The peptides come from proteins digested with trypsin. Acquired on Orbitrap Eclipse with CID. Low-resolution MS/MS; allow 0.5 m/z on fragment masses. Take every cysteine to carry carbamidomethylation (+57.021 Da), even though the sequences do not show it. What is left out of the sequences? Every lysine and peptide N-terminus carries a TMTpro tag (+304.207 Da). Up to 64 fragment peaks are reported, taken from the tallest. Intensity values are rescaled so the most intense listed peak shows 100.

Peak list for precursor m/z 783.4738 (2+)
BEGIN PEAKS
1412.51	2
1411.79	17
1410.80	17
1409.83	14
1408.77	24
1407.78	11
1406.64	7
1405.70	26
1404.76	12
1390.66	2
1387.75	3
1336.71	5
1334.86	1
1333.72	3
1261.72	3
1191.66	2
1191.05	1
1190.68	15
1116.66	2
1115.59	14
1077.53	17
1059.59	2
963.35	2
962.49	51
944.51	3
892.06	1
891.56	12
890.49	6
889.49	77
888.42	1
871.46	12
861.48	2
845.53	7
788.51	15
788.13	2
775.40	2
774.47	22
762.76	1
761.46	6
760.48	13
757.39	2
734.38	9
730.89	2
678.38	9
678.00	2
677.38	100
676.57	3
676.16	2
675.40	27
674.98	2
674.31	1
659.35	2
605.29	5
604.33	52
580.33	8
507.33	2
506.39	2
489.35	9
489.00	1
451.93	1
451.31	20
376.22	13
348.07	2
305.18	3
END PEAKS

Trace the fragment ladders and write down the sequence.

Precursor: m/z 783.4738; charge: 2+; neutral mass: 1564.933 Da.

Beginning at water plus a proton (19.018), read the y ions from the C-terminus:
y1 451.31: +432.29 = K(+304.21)
y2 580.33: +129.02 = E
y3 677.38: +97.05 = P
y5 891.56: +214.18 = a gap that fits D + V, or L/I + T (order open)
y6 962.49: +70.93 = A
y7 1077.53: +115.04 = D
y8 1190.68: +113.15 = L/I
Gap between the last y ion and the whole peptide (MH+): 375.26 = A with the terminal +304.21

b ladder, read from the N-terminal end, beginning with a proton (1.007):
b1 376.22: +375.21 = A with the terminal +304.21
b2 489.35: +113.13 = L/I
b3 604.33: +114.98 = D
b4 675.40: +71.07 = A
b5 788.51: +113.11 = L/I
b6 889.49: +100.98 = T
b8 1115.59: +226.10 = a gap that fits E + P, or L/I + L/I (order open)
The last b ion falls 432.34 short of MH+ minus water, which corresponds to K(+304.21)

With a calculated mass of 1564.932 Da, ALDALTPEK is the matched peptide. The steps do not tell L from I, so the letters chosen there are not shown by the ladders.

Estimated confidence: confident
Matched peaks:
677.38,y3+
889.49,b6+
604.33,b3+
962.49,y6+
675.40,b4+
774.47,p-H2O++
451.31,y1+
1077.53,y7+
1190.68,y8+
788.51,b5+
1115.59,b8+
376.22,b1+
760.48,a5+ or y4-H2O+
891.56,y5+
871.46,b6-H2O+
489.35,b2+
580.33,y2+
890.49,b6+ iso1
605.29,b3+ iso1
944.51,y6-H2O+
963.35,y6+ iso1
1116.66,b8+ iso1
861.48,a6+
1059.59,y7-H2O+